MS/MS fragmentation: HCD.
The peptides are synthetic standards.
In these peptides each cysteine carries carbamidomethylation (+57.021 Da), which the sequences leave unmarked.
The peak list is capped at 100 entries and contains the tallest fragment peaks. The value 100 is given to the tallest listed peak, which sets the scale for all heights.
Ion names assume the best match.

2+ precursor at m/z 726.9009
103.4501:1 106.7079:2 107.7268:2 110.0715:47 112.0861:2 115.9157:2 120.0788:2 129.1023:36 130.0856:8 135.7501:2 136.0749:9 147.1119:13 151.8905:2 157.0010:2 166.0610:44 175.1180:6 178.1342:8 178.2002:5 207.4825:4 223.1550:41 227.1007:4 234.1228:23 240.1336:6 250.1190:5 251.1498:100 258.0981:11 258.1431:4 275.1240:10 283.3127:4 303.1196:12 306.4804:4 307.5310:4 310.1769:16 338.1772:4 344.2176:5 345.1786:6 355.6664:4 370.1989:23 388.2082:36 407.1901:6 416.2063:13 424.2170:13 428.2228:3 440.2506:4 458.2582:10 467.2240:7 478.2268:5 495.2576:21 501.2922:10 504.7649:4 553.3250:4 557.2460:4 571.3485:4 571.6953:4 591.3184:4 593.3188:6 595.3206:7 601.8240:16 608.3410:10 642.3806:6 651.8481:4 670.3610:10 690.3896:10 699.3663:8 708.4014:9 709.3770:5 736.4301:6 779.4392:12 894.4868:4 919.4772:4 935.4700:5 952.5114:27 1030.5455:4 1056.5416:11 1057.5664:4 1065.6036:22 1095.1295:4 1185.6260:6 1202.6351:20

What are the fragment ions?
110.0715: Imm-H; 129.1023: y1-H2O+; 130.0856: y1-NH3+; 136.0749: Imm-Y; 147.1119: y1+; 223.1550: a2+; 240.1336: internal EK-H2O; 251.1498: b2+; 258.1431: internal EK; 275.1240: internal HH; 310.1769: y2+; 345.1786: internal SEK; 370.1989: b3-H2O+; 388.2082: b3+; 407.1901: y3-NH3+; 424.2170: y3+; 458.2582: internal LSEK; 467.2240: internal HLSE; 478.2268: y4-NH3+; 495.2576: y4+; 501.2922: b4+; 591.3184: y5-NH3+; 593.3188: y10-NH3++; 601.8240: y10++; 608.3410: y5+; 670.3610: y11++; 699.3663: b6-H2O+; 736.4301: y6+; 935.4700: y8-NH3+; 952.5114: y8+; 1065.6036: y9+; 1185.6260: y10-NH3+; 1202.6351: y10+

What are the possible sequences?
1. IHHLSEKIANYK (confident)

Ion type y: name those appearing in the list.
y1, y2, y3, y4, y5, y6, y8, y9, y10 and y11.

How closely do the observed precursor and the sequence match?
Referenced to the computed m/z of 726.9015, the error is -0.9 ppm.

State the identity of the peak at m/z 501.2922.
Peak m/z 501.2922 -> b4+: the first 4 residues (IHHL), charge 1+.